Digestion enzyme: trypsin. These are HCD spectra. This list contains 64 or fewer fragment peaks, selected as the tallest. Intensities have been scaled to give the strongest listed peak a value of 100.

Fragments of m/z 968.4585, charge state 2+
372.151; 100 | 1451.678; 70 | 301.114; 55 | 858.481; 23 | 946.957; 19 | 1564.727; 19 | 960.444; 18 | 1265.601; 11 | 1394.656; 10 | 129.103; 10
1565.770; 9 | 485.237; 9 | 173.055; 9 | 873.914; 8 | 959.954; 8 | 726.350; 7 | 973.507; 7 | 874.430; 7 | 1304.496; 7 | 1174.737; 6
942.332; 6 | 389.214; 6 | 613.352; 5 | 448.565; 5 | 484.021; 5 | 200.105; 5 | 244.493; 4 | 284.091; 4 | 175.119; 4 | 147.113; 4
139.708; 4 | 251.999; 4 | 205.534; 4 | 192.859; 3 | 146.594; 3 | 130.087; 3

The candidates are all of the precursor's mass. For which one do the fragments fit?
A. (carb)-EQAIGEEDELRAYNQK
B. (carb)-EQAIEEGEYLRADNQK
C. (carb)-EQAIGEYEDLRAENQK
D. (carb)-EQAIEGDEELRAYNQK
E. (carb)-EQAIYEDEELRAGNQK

C, which is (carb)-EQAIGEYEDLRAENQK.

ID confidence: near certain, 99%
Identified fragments:
y1	147.113
y3	389.214
y7	858.481
y8	973.507
y10	1265.601
y11	1394.656
y12	1451.678
y12²⁺	726.350
b1	173.055
b2	301.114
b3	372.151
b4	485.237
y1-H2O	129.103
y1-NH3	130.087
y15-NH3²⁺	873.914
b2-NH3	284.091
prec-NH3²⁺	959.954
int QA	200.105